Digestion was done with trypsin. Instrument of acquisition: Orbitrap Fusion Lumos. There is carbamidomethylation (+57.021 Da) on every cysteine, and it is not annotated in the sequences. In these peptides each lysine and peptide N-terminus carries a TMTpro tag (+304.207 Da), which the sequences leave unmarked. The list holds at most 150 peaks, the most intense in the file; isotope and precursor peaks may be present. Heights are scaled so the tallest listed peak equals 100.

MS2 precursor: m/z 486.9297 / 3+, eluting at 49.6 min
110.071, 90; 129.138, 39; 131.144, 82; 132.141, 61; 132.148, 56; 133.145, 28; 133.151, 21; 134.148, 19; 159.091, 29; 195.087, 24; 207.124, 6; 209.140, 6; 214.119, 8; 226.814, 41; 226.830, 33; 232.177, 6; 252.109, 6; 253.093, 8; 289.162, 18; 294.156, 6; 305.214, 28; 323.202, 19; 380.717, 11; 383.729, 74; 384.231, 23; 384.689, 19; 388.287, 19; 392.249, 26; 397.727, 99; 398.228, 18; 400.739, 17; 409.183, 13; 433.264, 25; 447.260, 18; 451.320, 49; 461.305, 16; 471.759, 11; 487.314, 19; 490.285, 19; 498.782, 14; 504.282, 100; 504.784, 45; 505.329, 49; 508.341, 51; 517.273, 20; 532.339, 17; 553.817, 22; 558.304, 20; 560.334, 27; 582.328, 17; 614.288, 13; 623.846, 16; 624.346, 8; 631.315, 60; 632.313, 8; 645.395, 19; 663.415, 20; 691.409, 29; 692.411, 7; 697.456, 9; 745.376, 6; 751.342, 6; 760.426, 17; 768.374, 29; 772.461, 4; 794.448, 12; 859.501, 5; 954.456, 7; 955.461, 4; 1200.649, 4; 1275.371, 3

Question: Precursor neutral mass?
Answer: With 1.00728 as the proton mass, (m/z − 1.00728) × 3 = 1457.767 Da.

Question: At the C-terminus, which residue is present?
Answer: R (arginine).

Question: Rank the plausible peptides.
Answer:
- SLWHNVENR | 0.99

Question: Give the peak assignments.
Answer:
immonium H	110.071
tag reporter	129.138
tag reporter	131.144
tag reporter	132.141
tag reporter	132.148
tag reporter	133.145
tag reporter	133.151
tag reporter	134.148
immonium W	159.091
y2+	289.162
cleaved tag	305.214
y6++	384.689
b1+	392.249
b5++	471.759
b2+	505.329
y4+	517.273
y5-NH3+	614.288
y5+	631.315
y5+ isotope	632.313
a3+	663.415
b3+	691.409
b3+ isotope	692.411
y6-NH3+	751.342
y6+	768.374
y7+	954.456
y7+ isotope	955.461

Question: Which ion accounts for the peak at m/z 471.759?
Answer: The peak at m/z 471.759 is b5++: the first 5 residues (SLWHN), charge 2+.

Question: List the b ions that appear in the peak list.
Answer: b1, b2, b3 and b5.

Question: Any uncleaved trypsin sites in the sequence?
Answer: No.

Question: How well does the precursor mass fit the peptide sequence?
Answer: We calculate m/z 486.9306, so the error is -1.9 ppm.